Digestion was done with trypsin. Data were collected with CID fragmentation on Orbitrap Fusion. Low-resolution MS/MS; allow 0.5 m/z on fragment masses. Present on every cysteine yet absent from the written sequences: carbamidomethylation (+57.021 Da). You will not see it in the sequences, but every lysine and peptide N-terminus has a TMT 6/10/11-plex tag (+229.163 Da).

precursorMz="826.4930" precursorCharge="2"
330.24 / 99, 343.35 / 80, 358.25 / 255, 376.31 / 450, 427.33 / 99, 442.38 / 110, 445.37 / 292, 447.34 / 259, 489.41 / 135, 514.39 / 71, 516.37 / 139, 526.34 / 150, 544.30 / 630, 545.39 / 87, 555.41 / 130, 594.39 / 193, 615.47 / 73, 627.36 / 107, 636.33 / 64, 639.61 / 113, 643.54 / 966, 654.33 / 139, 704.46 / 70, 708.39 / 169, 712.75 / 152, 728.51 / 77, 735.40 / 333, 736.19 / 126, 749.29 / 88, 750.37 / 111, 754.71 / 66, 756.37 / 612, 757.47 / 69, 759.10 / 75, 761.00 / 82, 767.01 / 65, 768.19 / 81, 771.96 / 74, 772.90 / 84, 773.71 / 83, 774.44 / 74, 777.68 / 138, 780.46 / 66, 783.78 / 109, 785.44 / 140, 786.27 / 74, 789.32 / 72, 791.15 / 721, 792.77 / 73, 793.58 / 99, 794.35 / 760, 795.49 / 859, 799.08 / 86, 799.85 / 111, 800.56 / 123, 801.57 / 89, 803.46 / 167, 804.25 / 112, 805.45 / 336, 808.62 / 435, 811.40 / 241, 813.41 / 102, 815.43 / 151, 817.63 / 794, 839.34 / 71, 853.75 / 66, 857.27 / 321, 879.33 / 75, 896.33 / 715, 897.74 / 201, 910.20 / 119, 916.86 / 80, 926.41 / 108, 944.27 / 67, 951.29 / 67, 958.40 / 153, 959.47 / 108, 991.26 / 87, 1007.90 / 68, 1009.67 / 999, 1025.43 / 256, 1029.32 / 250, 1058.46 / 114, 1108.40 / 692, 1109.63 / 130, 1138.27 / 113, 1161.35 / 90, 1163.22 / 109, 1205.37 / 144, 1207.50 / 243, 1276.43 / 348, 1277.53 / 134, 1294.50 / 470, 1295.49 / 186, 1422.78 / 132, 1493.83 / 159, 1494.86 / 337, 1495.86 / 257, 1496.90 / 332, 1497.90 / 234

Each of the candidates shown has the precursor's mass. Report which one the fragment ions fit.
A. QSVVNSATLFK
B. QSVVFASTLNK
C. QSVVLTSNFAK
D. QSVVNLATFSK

C

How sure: 0.99
Ions assigned: a1+ (330.24); b1+ (358.25); y1+ (376.31); b2-H2O+ (427.33); b2+ (445.37); y2+ (447.34); a3+ (516.37); b3-H2O+ (526.34); b3+ (544.30); b3+ iso1 (545.39); y3+ (594.39); a4+ (615.47); b4+ (643.54); y4+ (708.39); a5+ (728.51); b5+ (756.37); b5+ iso1 (757.47); y5+ (795.49); p-H2O++ (817.63); b6-H2O+ (839.34); y6-NH3+ (879.33); y6+ (896.33); b7-H2O+ (926.41); y7+ (1009.67); b8+ (1058.46); y8+ (1108.40); y10+ (1294.50); y10+ iso1 (1295.49)